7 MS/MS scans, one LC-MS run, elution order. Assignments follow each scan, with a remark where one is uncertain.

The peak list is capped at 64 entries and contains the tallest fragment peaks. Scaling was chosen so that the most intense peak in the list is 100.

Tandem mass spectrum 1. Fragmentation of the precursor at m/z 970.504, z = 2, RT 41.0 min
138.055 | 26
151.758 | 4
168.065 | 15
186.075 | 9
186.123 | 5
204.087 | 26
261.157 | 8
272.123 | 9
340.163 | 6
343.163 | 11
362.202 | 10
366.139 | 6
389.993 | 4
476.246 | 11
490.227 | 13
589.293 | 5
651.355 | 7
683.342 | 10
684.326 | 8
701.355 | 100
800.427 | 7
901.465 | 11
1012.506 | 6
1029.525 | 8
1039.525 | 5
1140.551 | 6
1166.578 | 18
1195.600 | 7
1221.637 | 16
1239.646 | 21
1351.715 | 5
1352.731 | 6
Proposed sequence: GDVAFVK[Carbamidomethyl]HQTVPQNTGGK (0.70); or other (0.30)
Precursor neutral mass: 1938.993 Da
Labelled peaks: 186.123 y2-18, 261.157 y3, 272.123 b3, 340.163 internal PQN, 343.163 b4, 362.202 y4, 476.246 y5, 490.227 b5, 589.293 b6, 683.342 y7-18, 684.326 y7-17, 701.355 y7, 800.427 y8, 901.465 y9, 1012.506 y10-17, 1029.525 y10, 1039.525 b9, 1166.578 y11, 1221.637 b11-18, 1239.646 b11, 1351.715 y12

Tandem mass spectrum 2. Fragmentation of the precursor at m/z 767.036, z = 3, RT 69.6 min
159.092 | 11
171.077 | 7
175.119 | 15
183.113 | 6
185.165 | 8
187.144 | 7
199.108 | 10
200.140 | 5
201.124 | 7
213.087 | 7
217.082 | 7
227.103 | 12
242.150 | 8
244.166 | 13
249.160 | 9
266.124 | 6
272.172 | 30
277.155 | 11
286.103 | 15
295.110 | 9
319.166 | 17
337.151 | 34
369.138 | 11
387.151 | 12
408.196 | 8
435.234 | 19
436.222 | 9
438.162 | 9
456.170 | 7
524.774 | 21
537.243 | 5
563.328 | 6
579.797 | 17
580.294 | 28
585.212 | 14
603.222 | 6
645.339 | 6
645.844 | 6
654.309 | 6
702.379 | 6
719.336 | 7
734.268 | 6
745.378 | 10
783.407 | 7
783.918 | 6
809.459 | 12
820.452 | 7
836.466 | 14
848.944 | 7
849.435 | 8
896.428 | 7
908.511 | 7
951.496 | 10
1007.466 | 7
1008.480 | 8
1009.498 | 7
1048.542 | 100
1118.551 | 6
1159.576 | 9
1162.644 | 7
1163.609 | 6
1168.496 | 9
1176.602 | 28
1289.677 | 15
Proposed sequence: [Acetyl]-GGETSEMYLIQPDSSVKPYR (0.85); or other (0.15)
Organism: Homo sapiens
Precursor neutral mass: 2298.086 Da
Labelled peaks: 175.119 y1, 213.087 internal PD, 217.082 internal SE, 242.150 internal IQ, 249.160 internal YL-28, 277.155 internal YL, 286.103 b3, 295.110 internal MY, 369.138 b4-18, 387.151 b4, 408.196 internal MYL, 435.234 y3, 456.170 b5-18, 524.774 y9^2, 563.328 y4, 579.797 y10-18^2, 580.294 y10-17^2, 585.212 b6-18, 603.222 b6, 645.339 y11^2, 645.844 y11^2 isotope, 734.268 b7, 783.407 y13^2, 836.466 y7, 848.944 y14^2, 951.496 y8, 1048.542 y9, 1159.576 y10-17, 1176.602 y10, 1289.677 y11

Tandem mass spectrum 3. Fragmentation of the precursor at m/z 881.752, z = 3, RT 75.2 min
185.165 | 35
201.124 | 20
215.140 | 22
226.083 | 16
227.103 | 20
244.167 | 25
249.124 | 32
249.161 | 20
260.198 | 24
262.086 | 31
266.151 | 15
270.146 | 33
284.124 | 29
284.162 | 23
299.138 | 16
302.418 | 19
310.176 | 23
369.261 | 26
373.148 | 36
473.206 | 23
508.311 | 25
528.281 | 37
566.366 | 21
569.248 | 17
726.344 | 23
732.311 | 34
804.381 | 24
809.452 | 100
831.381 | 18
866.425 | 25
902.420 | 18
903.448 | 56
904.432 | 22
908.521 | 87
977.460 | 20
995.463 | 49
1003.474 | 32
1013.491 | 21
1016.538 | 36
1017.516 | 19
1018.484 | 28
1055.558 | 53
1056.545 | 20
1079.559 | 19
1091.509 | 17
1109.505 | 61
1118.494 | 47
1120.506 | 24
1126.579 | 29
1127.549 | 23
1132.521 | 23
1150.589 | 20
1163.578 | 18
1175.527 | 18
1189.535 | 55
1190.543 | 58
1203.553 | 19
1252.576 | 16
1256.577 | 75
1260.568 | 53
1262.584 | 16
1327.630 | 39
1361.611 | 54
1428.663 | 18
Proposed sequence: N[Deamidated]SLYLQMNSLKTEDTAVYYC[Carbamidomethyl]AR via the M+2 peak (0.35); or NSLYLQMNSLKTEDTAVYYC[Carbamidomethyl]AR via the M+3 peak (0.25); or NSLYLQMN[Deamidated]SLKTEDTAVYYC[Carbamidomethyl]AR via the M+2 peak (0.25); or NSLYLQ[Deamidated]MNSLKTEDTAVYYC[Carbamidomethyl]AR via the M+2 peak (0.05)
The 1 Da shift has two readings: isotope or deamidation.
Organism: Homo sapiens
Precursor neutral mass: 2642.234 Da (M+2 peak)
Labelled peaks for the leading candidate: 569.248 y4, 732.311 y5, 831.381 y6, 902.420 y7, 1003.474 y8, 1118.494 y9, 1189.535 b20-18^2

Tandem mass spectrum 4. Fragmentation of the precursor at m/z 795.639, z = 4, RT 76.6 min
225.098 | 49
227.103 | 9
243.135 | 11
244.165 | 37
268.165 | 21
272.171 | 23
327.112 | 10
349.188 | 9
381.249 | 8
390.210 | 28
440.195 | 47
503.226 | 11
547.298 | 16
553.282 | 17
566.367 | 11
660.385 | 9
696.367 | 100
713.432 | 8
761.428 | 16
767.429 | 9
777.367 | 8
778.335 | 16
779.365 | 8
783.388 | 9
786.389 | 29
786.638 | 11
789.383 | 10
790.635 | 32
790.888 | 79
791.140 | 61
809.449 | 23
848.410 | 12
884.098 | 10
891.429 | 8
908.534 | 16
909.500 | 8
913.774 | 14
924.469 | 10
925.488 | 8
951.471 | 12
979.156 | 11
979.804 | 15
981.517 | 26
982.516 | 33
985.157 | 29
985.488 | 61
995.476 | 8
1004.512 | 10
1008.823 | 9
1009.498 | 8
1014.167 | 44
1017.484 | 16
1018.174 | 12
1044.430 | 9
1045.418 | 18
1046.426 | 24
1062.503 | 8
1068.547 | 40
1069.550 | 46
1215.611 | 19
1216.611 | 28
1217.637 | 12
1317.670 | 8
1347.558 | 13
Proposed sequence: no confident match
Precursor neutral mass: 3178.527 Da

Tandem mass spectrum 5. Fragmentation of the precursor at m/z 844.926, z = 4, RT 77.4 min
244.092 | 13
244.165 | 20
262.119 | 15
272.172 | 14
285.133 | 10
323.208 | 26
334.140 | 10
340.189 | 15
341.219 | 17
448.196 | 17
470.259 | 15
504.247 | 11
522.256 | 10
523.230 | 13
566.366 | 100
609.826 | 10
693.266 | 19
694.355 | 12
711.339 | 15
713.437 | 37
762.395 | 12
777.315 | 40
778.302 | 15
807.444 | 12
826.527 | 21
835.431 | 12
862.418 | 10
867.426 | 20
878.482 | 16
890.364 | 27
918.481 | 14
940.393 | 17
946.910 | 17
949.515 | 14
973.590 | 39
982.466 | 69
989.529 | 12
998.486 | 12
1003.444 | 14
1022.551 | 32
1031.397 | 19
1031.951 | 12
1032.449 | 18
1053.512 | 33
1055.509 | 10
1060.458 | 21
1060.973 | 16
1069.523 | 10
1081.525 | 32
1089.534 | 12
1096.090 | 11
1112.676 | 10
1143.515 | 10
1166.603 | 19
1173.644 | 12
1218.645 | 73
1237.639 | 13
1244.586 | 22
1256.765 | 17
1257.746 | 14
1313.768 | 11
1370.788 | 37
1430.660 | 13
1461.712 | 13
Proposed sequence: SC[Carbamidomethyl]DK[Trimethyl]THTC[Carbamidomethyl]PPC[Carbamidomethyl]PAPELLGGPSVFLFPPKPK (0.30); or other (0.70)
Precursor neutral mass: 3375.675 Da
Labelled peaks: 244.165 y2, 323.208 internal PPK, 340.189 internal PEL, 341.219 internal LLGG, 566.366 y5, 713.437 y6, 826.527 y7, 973.590 y8, 1060.973 b19^2, 1256.765 y11, 1313.768 y12, 1370.788 y13

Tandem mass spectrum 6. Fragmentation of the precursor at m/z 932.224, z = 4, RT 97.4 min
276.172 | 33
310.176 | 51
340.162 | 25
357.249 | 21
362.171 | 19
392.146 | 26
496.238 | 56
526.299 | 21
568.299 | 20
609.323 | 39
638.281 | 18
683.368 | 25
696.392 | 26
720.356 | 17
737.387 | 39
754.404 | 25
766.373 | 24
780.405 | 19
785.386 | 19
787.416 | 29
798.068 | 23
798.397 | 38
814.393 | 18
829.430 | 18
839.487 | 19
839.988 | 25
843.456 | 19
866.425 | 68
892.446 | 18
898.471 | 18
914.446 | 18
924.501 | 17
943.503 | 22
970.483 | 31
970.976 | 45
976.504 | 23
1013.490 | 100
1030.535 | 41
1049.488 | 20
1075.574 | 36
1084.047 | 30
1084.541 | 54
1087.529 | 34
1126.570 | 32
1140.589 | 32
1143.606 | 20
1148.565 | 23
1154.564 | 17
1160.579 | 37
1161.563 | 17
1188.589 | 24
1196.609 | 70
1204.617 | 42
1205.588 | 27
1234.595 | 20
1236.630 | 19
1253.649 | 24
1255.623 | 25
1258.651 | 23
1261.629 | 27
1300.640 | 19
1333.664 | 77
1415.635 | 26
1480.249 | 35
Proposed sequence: VFDEFKPLVEEPQNLIK[Trimethyl]QNC[Carbamidomethyl]ELFEQLGEYK (0.85); or other (0.15)
Organism: Homo sapiens
Precursor neutral mass: 3724.867 Da
Labelled peaks: 310.176 y2, 340.162 internal PQN, 362.171 b3, 392.146 internal FDE, 496.238 y4, 568.299 internal PLVEE, 609.323 y5, 638.281 b5, 720.356 y6-17, 737.387 y6, 766.373 b6, 798.397 y19^3, 866.425 y7, 914.446 y14^2, 970.976 y15^2, 976.504 b8, 1013.490 y8, 1075.574 b9, 1084.541 y17^2, 1126.570 y9, 1148.565 y18^2, 1160.579 y28^3, 1188.589 y19-17^2, 1204.617 b10, 1255.623 y10, 1261.629 y20^2, 1300.640 b21^2, 1333.664 b11, 1415.635 y11

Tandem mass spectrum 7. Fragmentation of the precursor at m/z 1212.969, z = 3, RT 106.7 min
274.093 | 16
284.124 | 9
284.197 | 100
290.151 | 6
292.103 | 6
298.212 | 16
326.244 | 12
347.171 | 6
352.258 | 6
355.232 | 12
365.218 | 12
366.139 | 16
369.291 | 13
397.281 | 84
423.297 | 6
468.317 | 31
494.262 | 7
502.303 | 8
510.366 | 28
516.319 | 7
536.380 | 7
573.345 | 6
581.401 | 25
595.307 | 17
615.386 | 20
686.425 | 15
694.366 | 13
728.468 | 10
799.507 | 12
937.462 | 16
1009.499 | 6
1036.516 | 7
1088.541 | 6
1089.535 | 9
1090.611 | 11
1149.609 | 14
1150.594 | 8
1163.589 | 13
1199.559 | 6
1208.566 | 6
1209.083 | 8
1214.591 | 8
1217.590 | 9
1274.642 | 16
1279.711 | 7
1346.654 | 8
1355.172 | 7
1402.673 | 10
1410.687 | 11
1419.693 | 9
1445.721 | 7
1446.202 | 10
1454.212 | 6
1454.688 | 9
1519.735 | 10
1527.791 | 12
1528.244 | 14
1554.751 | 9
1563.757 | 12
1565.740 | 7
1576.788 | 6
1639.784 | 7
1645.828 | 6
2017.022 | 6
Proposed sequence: ALVLIAFAQYLQQC[Carbamidomethyl]PFEDH[Oxidation]VKLVNEVTEFAK (0.45); or ALVLIAFAQYLQQC[Carbamidomethyl]P[Oxidation]FEDHVKLVNEVTEFAK (0.30); or other (0.25)
The doubt is over which residue is modified.
Precursor neutral mass: 3635.885 Da
Labelled peaks for the leading candidate: 284.197 b3, 290.151 internal AFA, 298.212 internal LIA, 326.244 internal LVL, 347.171 internal FAQ, 365.218 y3, 397.281 b4, 494.262 y4, 510.366 b5, 581.401 b6, 595.307 y5, 694.366 y6, 728.468 b7, 799.507 b8, 937.462 y8, 1009.499 y17^2, 1036.516 y9, 1089.535 y18^2, 1149.609 y10, 1208.566 y20-18^2, 1209.083 y20-17^2, 1217.590 y20^2, 1346.654 y22-18^2, 1410.687 y23-18^2, 1419.693 y23^2, 1446.202 y24-18^2, 1519.735 y25-18^2

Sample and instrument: The sample was sourced from Homo sapiens. Human fingertip amputations were treated with a silicone finger cap with a reservoir from which wound fluid was collected at regular intervals during regeneration. Wound fluid proteomes were profiled by gel-based LC-MS/MS to characterize four clinically defined regeneration phases (coagulation, hypergranulation, proliferation, epithelialization). Each wound fluid sample was separated on a gel and cut into several regions that were measured separately. Sample conditions: material: wound fluid; clinical group: fingertip amputation wound; treatment: silicone finger cap. Proteolytic enzyme: trypsin. Instrument of acquisition: Q Exactive HF.